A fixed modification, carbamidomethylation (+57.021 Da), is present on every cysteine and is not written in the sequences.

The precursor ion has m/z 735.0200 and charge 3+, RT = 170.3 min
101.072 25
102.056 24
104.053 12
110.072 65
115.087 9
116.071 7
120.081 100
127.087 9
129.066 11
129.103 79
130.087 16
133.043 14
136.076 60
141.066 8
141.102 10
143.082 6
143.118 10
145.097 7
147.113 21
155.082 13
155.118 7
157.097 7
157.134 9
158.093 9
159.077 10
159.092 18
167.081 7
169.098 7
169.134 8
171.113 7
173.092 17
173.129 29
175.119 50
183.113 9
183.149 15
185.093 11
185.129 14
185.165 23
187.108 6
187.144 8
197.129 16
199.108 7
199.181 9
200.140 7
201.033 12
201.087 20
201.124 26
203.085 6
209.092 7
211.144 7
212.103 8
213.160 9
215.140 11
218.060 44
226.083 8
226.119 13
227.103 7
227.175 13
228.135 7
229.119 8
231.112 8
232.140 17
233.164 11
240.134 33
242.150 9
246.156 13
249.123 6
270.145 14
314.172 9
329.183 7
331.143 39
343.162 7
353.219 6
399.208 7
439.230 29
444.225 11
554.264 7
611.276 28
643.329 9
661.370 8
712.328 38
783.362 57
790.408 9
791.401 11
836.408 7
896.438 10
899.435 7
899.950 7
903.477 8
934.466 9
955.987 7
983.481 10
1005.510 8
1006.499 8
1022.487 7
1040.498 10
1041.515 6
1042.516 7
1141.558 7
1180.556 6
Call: GCLLIAEMSSTGSLATGDYTR
Probability: 99%
Modified residues: only the fixed ones
Formula: C91H151N25O34S2
Mass error: +3.9 ppm
Share of listed intensity explained: 31%
Bond coverage: 13 of 20
Source protein: Uridine 5'-monophosphate synthase (UMPS, P11172)
Taxon: Homo sapiens
Measured neutral mass: 2202.038 Da
Order not fixed by the main ion series: G1-C2, I5-S10, Y19-T20
What each peak is: 102.056 Imm-E | 104.053 Imm-M | 133.043 Imm-C(cam) | 136.076 Imm-Y | 158.093 y(1)-NH3 | 175.119 y(1) | 218.060 b(2) | 314.172 int IAE | 329.183 int GSLA | 331.143 b(3) | 439.230 y(3) | 444.225 b(4) | 554.264 y(4) | 611.276 y(5) | 712.328 y(6) | 783.362 y(7) | 896.438 y(8) | 983.481 y(9) | 1022.487 y(10)-H2O | 1040.498 y(10) | 1141.558 y(11)

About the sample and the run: The specimen is from Homo sapiens. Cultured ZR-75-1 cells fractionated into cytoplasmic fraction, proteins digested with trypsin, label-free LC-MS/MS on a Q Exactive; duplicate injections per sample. Sample conditions: strain: ZR-75-1; material: cultured breast cancer cells; health: breast carcinoma cell line; method: label-free LC-MS/MS, Q Exactive. Peptides were produced with trypsin as the protease. Ions fragmented via HCD.